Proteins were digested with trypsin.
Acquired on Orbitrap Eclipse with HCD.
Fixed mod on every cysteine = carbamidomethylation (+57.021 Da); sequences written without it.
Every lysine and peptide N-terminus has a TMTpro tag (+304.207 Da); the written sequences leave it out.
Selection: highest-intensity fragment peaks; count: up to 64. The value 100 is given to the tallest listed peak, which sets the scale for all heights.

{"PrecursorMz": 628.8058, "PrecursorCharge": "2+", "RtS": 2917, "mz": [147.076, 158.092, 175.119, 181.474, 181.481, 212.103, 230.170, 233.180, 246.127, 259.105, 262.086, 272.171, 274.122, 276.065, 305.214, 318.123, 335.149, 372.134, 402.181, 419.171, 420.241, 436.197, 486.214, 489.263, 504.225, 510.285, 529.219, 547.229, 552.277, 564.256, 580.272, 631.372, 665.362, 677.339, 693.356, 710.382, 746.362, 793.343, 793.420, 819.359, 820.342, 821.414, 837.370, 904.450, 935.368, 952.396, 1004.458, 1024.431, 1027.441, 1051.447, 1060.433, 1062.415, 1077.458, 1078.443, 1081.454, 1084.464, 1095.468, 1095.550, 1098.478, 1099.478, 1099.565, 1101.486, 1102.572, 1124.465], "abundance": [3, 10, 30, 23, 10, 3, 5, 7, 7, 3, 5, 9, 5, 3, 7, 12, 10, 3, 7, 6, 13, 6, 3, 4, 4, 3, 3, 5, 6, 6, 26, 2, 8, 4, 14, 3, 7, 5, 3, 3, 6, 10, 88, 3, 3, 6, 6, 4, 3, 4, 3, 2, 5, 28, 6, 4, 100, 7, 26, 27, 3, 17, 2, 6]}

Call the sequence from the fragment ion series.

The precursor has m/z 628.8058 and charge 2+, which gives a neutral mass of 1255.597 Da.

Beginning at water plus a proton (19.018), read the y ions from the C-terminus:
y1 175.119: +156.101 = R
y2 335.149: +160.030 = C(+57.02)
y3 436.197: +101.048 = T
y4 564.256: +128.059 = Q
y5 677.339: +113.083 = L/I
y6 837.370: +160.031 = C(+57.02)
Interval from the last y ion to the full peptide (MH+): 419.23 = D with the terminal +304.21

From a start of one proton (1.007), the b ions read from the N-terminal end:
b1 420.241: +419.234 = D with the terminal +304.21
b2 580.272: +160.031 = C(+57.02)
b3 693.356: +113.084 = L/I
b4 821.414: +128.058 = Q
Going from the last b ion to the whole peptide (MH+ minus water): 417.18 = a stretch of undetermined residues

Peptide match DCLQTCR; calc. mass 1255.597 Da. Caveat: nothing in these steps tells L from I.

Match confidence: confident, 99%
Labelled peaks:
837.370 y6
175.119 y1
580.272 b2
693.356 b3
420.241 b1
318.123 y2-NH3
821.414 b4
158.092 y1-NH3
335.149 y2
665.362 a3
246.127 int CL-CO
402.181 int CLQ
305.214 intact tag
436.197 y3
419.171 y3-NH3
552.277 a2
820.342 y6-NH3
564.256 y4
547.229 y4-NH3
274.122 int CL
262.086 int TC
677.339 y5
819.359 y6-H2O
793.420 a4
904.450 b5-H2O